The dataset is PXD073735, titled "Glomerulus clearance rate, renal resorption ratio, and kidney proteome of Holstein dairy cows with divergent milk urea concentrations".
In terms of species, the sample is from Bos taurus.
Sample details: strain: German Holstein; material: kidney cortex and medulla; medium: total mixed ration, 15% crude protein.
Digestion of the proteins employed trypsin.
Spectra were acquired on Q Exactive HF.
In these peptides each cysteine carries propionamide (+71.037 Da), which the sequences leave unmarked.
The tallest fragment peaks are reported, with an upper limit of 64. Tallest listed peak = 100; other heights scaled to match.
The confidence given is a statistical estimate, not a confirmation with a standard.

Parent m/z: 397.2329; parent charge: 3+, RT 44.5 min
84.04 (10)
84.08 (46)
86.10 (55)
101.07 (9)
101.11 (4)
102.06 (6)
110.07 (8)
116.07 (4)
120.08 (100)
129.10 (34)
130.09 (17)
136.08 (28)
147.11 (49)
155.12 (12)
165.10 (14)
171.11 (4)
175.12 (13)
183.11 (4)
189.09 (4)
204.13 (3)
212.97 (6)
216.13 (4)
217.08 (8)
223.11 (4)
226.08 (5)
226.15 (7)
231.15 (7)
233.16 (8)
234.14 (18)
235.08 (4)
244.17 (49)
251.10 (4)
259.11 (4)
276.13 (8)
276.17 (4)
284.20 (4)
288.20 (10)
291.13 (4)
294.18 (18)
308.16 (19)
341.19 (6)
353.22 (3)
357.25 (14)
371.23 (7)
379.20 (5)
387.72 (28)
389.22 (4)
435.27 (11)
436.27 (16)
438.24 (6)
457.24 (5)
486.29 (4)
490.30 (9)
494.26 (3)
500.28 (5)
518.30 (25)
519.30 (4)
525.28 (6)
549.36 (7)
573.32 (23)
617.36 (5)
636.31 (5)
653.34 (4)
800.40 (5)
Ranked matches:
- KVE[+14.0157]FVSELPK, 0.85
- another sequence or form, 0.15
Modified residues: methylation on E3 | Elemental formula: C56H92N12O16 | Monoisotopic mass: 1188.6754 Da | Intensity explained: 59% | Bond coverage: 7 of 9 | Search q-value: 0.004 | Protein's organism: Bos taurus | Observed mass: 1188.677 Da
What each peak is: imm(E-H2O) = 84.04 | imm(K-NH3) = 84.08 | imm(L/I) = 86.10 | a1 = 101.11 | imm(E) = 102.06 | imm(F) = 120.08 | y1-H2O = 129.10 | y1-NH3 = 130.09 | y1 = 147.11 | int SE-CO = 189.09 | int SE = 217.08 | y2-H2O = 226.15 | y2 = 244.17 | int E[+14.0157]F = 291.13 | b3-H2O = 353.22 | y3 = 357.25 | b3 = 371.23 | y4 = 486.29 | a4 = 490.30 | b4-H2O = 500.28 | b4 = 518.30 | y5 = 573.32 | b5 = 617.36